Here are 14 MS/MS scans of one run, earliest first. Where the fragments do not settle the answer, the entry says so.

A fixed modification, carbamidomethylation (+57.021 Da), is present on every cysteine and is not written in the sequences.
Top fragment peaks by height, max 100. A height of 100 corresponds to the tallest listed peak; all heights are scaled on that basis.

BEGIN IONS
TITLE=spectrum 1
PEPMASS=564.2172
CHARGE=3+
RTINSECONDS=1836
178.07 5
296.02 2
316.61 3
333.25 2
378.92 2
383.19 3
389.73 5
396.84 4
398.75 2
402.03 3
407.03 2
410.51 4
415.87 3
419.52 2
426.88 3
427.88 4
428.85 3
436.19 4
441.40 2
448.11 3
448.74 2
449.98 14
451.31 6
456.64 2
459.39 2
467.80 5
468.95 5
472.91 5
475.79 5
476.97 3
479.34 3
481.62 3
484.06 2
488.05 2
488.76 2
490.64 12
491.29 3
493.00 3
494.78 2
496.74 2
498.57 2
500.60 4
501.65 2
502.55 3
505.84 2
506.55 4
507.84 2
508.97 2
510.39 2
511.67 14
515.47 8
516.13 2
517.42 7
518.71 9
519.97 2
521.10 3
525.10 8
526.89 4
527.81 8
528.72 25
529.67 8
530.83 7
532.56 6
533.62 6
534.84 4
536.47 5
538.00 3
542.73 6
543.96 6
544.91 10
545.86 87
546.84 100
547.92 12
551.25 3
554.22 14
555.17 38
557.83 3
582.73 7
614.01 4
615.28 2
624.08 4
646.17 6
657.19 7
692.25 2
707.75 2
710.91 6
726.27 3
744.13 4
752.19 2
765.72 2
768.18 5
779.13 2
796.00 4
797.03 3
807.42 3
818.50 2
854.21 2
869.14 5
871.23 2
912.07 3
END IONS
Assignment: VGKDPCYCSCECR (60%)
Fragment ions:
490.64 b8++
871.23 y6

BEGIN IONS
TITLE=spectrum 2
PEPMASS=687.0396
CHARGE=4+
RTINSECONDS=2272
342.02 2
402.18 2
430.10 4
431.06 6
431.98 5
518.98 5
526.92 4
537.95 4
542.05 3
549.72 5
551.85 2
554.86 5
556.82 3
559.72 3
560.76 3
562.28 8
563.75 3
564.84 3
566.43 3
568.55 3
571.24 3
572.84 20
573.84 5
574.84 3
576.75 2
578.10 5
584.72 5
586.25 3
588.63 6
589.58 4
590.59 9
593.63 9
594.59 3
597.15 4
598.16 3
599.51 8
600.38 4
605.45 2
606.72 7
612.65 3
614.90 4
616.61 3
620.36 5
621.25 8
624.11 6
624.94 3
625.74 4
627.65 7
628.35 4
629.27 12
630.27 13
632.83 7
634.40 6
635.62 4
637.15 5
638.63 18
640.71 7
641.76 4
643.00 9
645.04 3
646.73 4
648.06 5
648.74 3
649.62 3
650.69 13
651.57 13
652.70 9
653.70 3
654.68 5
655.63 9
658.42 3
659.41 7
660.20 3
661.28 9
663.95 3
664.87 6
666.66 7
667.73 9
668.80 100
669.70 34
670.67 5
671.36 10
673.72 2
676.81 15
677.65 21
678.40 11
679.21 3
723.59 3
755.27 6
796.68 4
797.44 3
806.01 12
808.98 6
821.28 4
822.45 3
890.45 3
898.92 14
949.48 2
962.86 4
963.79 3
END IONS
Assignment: SPQHKIDNDDDDETWQQDQQM[Oxidation]R (90%)
Cleavages seen: 3 of 21
Fragment ions:
806.01 b14++
821.28 y6
898.92 b15++
949.48 y7

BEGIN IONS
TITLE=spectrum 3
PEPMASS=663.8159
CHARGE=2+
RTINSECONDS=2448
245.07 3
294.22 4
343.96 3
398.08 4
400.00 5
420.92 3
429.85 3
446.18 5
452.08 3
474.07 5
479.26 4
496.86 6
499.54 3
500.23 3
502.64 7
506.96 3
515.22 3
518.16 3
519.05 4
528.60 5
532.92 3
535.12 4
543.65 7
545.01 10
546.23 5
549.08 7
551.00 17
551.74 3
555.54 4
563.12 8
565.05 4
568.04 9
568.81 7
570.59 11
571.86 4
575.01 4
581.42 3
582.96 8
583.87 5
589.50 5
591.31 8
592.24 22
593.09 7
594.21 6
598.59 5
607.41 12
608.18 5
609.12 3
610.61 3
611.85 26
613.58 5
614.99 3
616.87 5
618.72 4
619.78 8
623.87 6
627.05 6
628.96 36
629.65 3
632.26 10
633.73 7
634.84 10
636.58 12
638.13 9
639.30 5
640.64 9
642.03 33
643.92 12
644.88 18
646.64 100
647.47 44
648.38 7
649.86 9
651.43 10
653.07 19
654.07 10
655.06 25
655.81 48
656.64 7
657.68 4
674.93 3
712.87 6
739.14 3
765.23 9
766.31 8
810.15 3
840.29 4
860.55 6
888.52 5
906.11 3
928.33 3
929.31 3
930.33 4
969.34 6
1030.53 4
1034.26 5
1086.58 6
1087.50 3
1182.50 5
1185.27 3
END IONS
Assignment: not identified

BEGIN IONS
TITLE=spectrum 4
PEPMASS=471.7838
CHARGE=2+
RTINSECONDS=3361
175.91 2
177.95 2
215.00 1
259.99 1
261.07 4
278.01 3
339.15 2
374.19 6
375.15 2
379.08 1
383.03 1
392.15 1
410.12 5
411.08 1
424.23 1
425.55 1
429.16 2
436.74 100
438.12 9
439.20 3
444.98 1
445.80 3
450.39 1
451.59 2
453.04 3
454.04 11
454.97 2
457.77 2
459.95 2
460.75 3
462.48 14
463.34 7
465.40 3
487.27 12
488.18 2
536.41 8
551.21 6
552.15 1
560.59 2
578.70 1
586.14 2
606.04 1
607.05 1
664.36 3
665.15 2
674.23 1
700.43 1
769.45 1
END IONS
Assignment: ELNVIINK (95%)
Cleavages seen: 3 of 7
Fragment ions:
261.07 y2
339.15 b3-H2O
374.19 y3
375.15 y3 isotope
438.12 b4-H2O
462.48 p-H2O++
487.27 y4
488.18 y4 isotope
551.21 b5-H2O
552.15 b5-H2O isotope
664.36 b6-H2O

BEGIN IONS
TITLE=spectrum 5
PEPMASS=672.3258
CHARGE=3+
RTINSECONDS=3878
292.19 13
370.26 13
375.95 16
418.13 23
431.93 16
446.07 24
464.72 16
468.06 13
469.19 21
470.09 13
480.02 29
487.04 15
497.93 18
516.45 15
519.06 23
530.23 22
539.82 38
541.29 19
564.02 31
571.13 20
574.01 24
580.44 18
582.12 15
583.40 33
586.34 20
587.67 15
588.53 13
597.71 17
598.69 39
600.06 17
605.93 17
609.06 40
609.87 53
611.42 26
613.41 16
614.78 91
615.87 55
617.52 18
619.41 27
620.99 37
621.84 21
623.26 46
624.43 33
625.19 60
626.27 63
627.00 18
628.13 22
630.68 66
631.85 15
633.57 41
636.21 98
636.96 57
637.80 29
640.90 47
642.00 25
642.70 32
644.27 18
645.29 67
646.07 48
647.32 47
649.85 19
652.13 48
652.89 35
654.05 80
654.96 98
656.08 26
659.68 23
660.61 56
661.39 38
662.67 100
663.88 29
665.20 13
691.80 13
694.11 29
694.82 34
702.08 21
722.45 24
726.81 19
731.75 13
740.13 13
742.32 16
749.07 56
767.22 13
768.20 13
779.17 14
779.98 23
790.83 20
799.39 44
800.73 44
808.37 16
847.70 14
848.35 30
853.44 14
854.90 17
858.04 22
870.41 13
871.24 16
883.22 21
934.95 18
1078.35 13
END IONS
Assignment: RYSNVFGIGDCINTPSSK (50%)
Fragment ions:
292.19 a2
418.13 y4
497.93 b9++
539.82 y10++
625.19 y12++
633.57 y6
691.80 b12++
749.07 b13++
799.39 b14++
848.35 y16++ or b15++
934.95 b17++
1078.35 y10

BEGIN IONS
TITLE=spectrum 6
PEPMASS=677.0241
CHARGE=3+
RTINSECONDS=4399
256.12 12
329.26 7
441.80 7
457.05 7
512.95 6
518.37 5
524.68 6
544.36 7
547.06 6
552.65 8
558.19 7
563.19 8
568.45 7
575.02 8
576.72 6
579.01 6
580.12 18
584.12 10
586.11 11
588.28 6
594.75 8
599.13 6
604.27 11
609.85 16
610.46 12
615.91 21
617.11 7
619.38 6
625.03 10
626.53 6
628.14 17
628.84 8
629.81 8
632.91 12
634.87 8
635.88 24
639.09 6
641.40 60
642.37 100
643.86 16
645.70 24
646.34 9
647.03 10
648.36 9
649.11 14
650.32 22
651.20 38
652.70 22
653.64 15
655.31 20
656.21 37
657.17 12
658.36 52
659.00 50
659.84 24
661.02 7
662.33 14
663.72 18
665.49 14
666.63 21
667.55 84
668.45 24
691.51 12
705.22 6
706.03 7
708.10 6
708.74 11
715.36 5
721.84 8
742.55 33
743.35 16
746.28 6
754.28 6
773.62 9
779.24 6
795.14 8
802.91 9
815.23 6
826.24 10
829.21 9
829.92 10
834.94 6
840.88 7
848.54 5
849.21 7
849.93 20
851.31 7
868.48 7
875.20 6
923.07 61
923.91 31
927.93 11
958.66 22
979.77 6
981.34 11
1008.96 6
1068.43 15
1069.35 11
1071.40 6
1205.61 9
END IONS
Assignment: unknown

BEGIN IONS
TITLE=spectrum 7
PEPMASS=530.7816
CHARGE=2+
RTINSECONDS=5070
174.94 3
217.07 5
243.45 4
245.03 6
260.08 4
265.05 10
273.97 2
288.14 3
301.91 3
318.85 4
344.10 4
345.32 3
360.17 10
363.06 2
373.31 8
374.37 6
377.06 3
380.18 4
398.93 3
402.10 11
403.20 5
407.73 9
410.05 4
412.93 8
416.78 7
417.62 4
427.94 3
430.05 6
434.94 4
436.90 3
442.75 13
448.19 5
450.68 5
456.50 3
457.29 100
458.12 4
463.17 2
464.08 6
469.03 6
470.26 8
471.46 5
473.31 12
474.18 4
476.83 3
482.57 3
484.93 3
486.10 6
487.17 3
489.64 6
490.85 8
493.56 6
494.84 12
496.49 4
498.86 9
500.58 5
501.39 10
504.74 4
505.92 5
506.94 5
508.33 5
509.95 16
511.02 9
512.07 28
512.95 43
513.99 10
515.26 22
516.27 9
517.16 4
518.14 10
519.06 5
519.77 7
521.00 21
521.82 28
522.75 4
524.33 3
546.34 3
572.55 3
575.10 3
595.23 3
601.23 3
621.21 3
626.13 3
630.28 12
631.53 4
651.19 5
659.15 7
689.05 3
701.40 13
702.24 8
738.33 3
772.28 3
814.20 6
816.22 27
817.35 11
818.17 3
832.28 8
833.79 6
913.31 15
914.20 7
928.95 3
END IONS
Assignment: FPDWINLR (95%)
Cleavages seen: 7 of 7
Fragment ions:
174.94 y1
217.07 a2
245.03 b2
288.14 y2
360.17 b3
402.10 y3
457.29 y7++
515.26 y4
516.27 y4 isotope
518.14 a4
521.82 p-H2O++
659.15 b5
701.40 y5
702.24 y5 isotope
816.22 y6
817.35 y6 isotope
913.31 y7
914.20 y7 isotope

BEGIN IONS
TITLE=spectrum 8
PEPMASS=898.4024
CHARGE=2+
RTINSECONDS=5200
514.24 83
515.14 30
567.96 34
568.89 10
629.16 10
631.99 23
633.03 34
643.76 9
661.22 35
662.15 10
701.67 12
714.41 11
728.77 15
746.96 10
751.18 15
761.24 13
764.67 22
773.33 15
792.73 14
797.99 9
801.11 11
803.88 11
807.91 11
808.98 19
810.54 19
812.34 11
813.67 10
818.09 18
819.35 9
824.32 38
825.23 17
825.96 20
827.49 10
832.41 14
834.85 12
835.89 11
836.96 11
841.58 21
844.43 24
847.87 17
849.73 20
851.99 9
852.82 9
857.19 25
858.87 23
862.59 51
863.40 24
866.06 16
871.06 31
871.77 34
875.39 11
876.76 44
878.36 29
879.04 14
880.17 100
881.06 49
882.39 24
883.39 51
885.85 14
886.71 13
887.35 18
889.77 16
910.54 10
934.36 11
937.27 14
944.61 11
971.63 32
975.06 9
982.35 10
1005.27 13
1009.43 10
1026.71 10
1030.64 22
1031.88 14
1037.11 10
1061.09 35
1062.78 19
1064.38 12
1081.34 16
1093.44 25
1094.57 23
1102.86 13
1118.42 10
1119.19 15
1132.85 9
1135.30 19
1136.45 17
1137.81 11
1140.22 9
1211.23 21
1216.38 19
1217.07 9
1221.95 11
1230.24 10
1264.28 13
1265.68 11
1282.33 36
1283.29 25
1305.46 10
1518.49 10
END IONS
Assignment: MFDTGYEQYFPIER (90%)
Cleavages seen: 4 of 13
Fragment ions:
514.24 y4
515.14 y4 isotope
661.22 y5
662.15 y5 isotope
824.32 y6
825.23 y6 isotope
934.36 y7-H2O
1064.38 y8-NH3
1081.34 y8
1135.30 b9
1136.45 b9 isotope
1282.33 b10
1283.29 b10 isotope

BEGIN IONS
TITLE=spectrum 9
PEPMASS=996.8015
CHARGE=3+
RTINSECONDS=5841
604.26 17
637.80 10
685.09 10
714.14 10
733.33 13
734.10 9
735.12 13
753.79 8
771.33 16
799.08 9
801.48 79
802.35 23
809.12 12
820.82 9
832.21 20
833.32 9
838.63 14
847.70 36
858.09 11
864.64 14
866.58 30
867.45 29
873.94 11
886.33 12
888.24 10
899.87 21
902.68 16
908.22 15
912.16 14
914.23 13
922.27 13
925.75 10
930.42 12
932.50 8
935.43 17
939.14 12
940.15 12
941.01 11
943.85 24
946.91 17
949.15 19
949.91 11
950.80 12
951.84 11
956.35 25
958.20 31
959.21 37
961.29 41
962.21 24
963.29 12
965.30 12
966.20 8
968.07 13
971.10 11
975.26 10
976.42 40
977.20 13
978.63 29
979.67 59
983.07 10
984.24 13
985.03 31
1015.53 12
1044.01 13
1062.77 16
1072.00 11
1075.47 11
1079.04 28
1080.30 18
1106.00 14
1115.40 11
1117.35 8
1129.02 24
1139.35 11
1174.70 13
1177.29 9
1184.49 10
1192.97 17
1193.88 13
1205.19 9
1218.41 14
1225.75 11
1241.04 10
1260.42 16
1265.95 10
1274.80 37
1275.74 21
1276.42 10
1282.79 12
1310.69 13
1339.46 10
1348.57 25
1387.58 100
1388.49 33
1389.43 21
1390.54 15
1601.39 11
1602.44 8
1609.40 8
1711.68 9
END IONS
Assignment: SILYNAVHCTDLPEDGELEVEYFFK (90%)
Cleavages seen: 9 of 24
Fragment ions:
604.26 y4
637.80 b11++
733.33 y5
801.48 y13++
832.21 y6
833.32 y6 isotope
858.09 y14++
958.20 b17++
961.29 y7
962.21 y7 isotope
1079.04 b19++
1192.97 b21++
1260.42 y10
1274.80 b22++
1387.58 b12
1388.49 b12 isotope

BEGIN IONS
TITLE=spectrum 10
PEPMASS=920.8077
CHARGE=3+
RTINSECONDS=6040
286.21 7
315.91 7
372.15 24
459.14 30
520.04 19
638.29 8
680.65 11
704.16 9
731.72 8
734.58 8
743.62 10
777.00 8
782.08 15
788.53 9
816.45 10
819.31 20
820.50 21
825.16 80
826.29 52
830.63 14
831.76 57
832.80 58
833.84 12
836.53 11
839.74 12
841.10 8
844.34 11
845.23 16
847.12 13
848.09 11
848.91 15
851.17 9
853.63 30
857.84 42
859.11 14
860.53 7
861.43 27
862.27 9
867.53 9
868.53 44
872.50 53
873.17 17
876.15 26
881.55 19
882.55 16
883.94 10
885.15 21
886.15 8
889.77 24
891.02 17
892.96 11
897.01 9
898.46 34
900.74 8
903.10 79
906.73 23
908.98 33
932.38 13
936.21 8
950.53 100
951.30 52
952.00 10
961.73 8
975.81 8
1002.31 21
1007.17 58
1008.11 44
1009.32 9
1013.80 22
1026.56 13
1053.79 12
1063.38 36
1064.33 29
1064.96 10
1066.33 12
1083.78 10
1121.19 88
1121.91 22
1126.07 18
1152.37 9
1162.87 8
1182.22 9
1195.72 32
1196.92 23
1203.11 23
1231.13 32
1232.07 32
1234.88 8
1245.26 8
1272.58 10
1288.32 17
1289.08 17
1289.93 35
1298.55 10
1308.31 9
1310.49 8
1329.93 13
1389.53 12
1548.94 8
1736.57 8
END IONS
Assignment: no confident match

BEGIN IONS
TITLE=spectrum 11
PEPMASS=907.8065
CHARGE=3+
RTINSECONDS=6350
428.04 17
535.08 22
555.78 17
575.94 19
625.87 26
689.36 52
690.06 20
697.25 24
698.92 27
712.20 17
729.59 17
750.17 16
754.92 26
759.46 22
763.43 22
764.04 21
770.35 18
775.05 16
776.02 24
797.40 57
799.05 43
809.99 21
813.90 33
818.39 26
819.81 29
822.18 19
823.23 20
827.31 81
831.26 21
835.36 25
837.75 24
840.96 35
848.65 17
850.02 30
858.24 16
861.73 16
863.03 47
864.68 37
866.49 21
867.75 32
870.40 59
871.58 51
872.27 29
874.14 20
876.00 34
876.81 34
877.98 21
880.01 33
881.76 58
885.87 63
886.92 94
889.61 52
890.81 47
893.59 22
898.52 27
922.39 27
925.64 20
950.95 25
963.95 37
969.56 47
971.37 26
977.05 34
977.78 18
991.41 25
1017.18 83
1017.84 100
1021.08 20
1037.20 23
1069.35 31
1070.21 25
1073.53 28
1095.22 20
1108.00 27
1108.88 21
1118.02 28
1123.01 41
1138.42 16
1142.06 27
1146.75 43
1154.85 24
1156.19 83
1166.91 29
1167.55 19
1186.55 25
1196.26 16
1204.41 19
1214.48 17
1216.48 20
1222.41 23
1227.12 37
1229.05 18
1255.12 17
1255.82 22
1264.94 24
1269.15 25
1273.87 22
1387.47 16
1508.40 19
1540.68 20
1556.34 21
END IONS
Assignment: SLLVYLPEQAVDPNIFYEENLVR (65%)
Fragment ions:
689.36 b6
697.25 y11++
754.92 y12++
759.46 y6
770.35 b14++
827.31 b15++
922.39 y7
1017.18 y17++
1069.35 y8
1070.21 y8 isotope
1073.53 y18++

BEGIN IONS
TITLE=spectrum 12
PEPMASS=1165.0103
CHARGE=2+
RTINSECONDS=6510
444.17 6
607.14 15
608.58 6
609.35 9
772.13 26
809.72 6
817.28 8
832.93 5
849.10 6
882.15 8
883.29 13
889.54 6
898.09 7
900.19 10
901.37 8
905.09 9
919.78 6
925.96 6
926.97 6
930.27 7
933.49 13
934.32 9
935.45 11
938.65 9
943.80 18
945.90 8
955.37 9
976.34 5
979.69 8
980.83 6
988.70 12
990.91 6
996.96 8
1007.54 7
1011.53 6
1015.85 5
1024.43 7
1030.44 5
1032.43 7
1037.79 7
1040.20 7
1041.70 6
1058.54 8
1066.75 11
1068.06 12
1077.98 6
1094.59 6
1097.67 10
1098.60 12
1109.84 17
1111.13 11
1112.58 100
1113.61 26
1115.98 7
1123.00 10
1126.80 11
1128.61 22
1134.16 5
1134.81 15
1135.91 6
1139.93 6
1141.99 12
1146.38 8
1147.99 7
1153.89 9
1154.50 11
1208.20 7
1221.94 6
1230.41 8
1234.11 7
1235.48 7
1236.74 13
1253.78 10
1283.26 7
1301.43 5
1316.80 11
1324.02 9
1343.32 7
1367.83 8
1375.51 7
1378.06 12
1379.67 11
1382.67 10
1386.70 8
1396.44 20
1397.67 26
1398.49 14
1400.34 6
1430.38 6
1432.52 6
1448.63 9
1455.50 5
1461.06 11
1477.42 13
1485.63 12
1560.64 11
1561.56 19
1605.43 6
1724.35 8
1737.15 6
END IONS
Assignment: [Gln->pyro-Glu]-QGFGAYYYPNGDIYEGAWFK (99%)
Cleavages seen: 7 of 19
Fragment ions:
444.17 b5
607.14 b6
933.49 b8
934.32 b8 isotope
943.80 y15++
1007.54 y17++
1030.44 b9
1109.84 y19++
1128.61 y9
1379.67 y12-NH3

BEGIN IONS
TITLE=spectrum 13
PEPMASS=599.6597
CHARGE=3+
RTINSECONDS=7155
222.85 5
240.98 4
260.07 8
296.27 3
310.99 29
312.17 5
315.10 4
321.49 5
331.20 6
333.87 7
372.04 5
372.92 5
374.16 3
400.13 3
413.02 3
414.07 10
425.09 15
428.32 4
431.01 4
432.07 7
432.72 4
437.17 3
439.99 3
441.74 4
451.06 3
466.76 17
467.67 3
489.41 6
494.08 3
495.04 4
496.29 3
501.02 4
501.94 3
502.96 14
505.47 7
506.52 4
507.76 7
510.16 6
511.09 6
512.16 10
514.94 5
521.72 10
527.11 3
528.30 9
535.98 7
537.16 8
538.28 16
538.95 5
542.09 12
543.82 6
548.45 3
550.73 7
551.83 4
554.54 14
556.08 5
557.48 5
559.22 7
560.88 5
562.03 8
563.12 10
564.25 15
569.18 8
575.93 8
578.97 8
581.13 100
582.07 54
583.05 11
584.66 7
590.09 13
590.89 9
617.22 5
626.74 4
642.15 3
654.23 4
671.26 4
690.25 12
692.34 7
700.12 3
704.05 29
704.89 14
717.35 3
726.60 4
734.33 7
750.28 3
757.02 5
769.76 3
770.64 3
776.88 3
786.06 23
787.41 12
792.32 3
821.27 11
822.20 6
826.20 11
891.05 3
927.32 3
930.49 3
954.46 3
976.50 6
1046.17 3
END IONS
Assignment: LLFATDMALMSMVLLK (90%)
Cleavages seen: 5 of 15
Fragment ions:
528.30 b5-H2O
554.54 b10++
690.25 y6
704.05 b13-H2O++ or y13-NH3++
786.06 y14++
792.32 b7
821.27 y7
822.20 y7 isotope
826.20 b15++
976.50 b9

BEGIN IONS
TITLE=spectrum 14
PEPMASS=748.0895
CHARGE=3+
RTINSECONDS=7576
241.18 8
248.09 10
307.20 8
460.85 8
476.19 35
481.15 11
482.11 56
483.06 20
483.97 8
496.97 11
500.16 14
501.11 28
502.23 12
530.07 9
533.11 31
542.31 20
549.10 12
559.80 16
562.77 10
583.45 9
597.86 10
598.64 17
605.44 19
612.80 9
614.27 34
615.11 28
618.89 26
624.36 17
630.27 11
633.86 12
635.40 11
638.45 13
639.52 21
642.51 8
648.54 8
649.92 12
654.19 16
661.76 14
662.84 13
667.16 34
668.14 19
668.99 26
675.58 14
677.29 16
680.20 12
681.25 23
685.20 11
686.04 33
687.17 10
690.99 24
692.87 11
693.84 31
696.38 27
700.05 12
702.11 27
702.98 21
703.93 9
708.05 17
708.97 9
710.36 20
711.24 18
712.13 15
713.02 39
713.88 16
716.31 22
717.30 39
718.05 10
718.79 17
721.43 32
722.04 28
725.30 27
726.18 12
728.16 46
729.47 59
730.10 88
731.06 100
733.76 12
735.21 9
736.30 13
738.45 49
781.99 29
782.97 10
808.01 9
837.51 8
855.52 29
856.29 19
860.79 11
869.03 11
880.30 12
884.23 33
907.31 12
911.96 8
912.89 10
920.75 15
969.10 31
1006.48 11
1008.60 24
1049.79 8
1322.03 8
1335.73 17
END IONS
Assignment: IILSDPNVSAILVNIFGGIMR (90%)
Cleavages seen: 9 of 20
Fragment ions:
476.19 y4
533.11 y5
542.31 b5
618.89 b12++
639.52 b6
680.20 y6
781.99 b15++
855.52 b16++
884.23 b17++
907.31 y8
969.10 b19++
1006.48 y9
1008.60 y19++
1335.73 b13

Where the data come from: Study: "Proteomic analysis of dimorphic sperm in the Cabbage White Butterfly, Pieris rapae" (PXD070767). Material from Pieris rapae rapae was analysed. Sperm from ejaculatory duct separated by panning in PBS with protease inhibitor, pelleted; tryptic peptides on 50 cm PepMap C18, 240 min gradient, Orbitrap Fusion Lumos DDA positive mode, CID MS2; label-free quantification in Proteome Discoverer 2.4. Experimental condition: health: wild-caught adult male. The protein sample was treated with trypsin for digestion. Fragmentation was carried out by CID, with Orbitrap Fusion Lumos as the instrument. MS2 resolution: low (0.5 m/z tolerance).